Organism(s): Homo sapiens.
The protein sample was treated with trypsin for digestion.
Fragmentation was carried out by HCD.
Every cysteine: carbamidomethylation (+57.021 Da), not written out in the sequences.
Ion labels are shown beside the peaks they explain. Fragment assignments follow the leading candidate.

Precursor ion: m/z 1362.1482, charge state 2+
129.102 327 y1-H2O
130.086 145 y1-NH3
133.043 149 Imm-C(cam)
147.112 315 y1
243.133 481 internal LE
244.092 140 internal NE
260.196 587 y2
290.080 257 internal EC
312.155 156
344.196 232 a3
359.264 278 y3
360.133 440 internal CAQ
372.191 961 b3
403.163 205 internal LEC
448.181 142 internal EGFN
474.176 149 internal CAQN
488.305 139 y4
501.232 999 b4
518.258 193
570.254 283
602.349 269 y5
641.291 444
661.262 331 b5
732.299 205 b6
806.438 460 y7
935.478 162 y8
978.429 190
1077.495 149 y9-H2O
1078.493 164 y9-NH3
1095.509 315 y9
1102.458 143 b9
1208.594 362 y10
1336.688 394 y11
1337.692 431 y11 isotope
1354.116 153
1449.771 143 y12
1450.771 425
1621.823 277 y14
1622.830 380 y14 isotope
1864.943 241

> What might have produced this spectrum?
(-17.03)-QFLECAQNQGDIKLCEGFNEVLK
Confidence: very high
Runners-up: n/a

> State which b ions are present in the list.
b3, b4, b5, b6 and b9.

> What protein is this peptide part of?
Coiled-coil-helix-coiled-coil-helix domain-containing protein 2 (CHCHD2, Q9Y6H1), residues 120 to 142.

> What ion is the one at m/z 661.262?
The signal at m/z 661.262 corresponds to b5, namely the first 5 residues (QFLEC), charge 1+.